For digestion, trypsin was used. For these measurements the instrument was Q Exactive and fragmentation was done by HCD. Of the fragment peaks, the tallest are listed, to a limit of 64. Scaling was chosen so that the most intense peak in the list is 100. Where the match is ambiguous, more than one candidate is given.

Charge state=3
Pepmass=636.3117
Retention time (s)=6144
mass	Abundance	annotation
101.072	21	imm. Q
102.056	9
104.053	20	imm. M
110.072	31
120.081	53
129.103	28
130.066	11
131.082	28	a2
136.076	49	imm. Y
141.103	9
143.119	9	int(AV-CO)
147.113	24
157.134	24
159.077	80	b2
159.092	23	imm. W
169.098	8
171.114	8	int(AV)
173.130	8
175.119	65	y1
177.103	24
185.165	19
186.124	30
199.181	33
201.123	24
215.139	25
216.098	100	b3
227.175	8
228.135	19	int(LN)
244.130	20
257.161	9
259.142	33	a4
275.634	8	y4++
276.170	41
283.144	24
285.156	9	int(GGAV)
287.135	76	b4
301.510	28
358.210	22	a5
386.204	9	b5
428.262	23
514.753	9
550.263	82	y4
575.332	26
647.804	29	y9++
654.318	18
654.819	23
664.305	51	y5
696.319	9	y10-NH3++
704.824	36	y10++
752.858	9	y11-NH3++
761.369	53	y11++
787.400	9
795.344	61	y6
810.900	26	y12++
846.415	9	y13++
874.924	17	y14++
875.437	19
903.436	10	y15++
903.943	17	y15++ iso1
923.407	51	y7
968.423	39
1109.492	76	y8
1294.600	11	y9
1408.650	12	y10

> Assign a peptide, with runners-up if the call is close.
TGGAVLNK(+57.02)WQMNPYDR [good, 90%]